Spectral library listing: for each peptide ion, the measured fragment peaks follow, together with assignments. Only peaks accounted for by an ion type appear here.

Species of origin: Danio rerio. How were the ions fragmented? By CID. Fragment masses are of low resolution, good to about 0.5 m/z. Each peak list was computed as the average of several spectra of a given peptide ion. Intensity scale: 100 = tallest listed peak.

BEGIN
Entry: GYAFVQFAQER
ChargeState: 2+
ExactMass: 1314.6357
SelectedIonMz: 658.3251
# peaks
292.20: I = 17 "b3"
304.20: I = 19 "y2"
411.20: I = 15 "a4"
432.40: I = 38 "y3"
439.20: I = 24 "b4"
503.40: I = 69 "y4"
504.40: I = 18 "y4 M+1"
538.40: I = 30 "b5"
548.40: I = 24 "y9(2+)"
648.40: I = 30 "b6-H2O"
649.40: I = 37 "parent-H2O(2+)"
650.40: I = 100 "y5"
778.40: I = 97 "y6"
779.40: I = 58 "y6 M+1"
813.40: I = 21 "b7"
814.40: I = 12 "b7 M+1"
877.40: I = 41 "y7"
878.40: I = 27 "y7 M+1"
884.60: I = 39 "b8"
885.60: I = 14 "b8 M+1"
1012.60: I = 15 "b9"
1013.60: I = 12 "b9 M+1"
1024.60: I = 21 "y8"
END
Certainty: 0.99

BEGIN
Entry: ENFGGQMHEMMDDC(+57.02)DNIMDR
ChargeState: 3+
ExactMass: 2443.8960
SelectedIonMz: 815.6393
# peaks
421.00: I = 100 "y3"
422.00: I = 29 "y3 M+1"
534.00: I = 54 "y4"
572.40: I = 30 "b10-H2O(2+) or b10-NH3(2+)"
642.60: I = 66 "y10(2+)"
648.00: I = 41 "y5"
704.00: I = 32 "b12(2+)"
746.00: I = 29 "b7-H2O or y6-NH3"
762.00: I = 30 "b13(2+)"
763.20: I = 49 "y6"
809.80: I = 50 "parent-H2O(3+)"
841.60: I = 34 "b14(2+) or y13(2+)"
899.00: I = 27 "b15(2+)"
907.00: I = 32 "y14(2+)"
923.00: I = 28 "y7"
999.20: I = 31 "y16(2+)"
1012.60: I = 34 "b17(2+)"
1028.00: I = 66 "y17(2+)"
1038.20: I = 55 "y8"
1101.20: I = 47 "y18(2+)"
1135.60: I = 34 "b19(2+)"
1153.20: I = 60 "y9"
1284.20: I = 55 "y10"
END
Certainty: 0.99

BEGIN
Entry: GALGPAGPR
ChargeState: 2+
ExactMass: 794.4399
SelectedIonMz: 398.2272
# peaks
242.00: I = 13 "b3"
249.00: I = 19 "y5(2+)"
271.20: I = 12 "a4"
299.20: I = 21 "b4"
329.20: I = 13 "y3"
334.20: I = 100 "y7(2+)"
389.20: I = 17 "parent-H2O(2+)"
449.20: I = 2 "b6-H2O"
467.20: I = 11 "b6"
497.20: I = 60 "y5"
498.20: I = 14 "y5 M+1"
524.40: I = 2 "b7"
554.40: I = 57 "y6"
667.20: I = 7 "y7"
END
Certainty: 0.99

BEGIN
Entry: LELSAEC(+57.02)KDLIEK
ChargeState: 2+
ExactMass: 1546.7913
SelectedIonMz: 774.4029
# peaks
258.20: I = 15 "y2-H2O"
502.40: I = 40 "y4"
553.40: I = 15 "y9(2+)"
617.40: I = 20 "y5"
653.40: I = 100 "y11(2+)"
745.40: I = 19 "y6"
905.60: I = 31 "y7"
906.60: I = 17 "y7 M+1"
1034.60: I = 23 "y8"
1046.60: I = 33 "b9"
1047.60: I = 14 "b9 M+1"
1105.60: I = 18 "y9"
1159.60: I = 24 "b10"
1160.60: I = 15 "b10 M+1"
1192.60: I = 17 "y10"
1272.60: I = 22 "b11"
END
Certainty: 0.99